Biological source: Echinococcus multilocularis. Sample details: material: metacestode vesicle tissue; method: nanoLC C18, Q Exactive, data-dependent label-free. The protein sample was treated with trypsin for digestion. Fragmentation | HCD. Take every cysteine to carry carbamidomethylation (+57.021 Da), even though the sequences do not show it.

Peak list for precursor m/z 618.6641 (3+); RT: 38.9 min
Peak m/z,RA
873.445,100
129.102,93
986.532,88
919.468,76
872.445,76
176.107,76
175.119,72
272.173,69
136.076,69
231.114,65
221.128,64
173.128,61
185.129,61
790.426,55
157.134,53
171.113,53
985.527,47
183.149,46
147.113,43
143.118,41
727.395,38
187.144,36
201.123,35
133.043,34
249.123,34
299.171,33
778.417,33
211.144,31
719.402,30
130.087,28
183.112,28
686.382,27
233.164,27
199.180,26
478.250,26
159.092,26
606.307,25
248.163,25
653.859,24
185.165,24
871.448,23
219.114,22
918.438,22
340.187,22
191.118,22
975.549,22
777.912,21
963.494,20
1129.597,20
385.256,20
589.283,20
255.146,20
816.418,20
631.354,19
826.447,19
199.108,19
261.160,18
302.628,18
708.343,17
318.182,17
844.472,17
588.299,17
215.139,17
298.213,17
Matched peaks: 143.118 a2, 171.113 b2, 175.119 y1, 299.171 b3, 778.417 y13^2
Best candidate: VAQVMALLNENLVM[Oxidation]HR, 40%; else VAQVM[Oxidation]ALLNENLVMHR, 20%
Observed mass: 1852.970 Da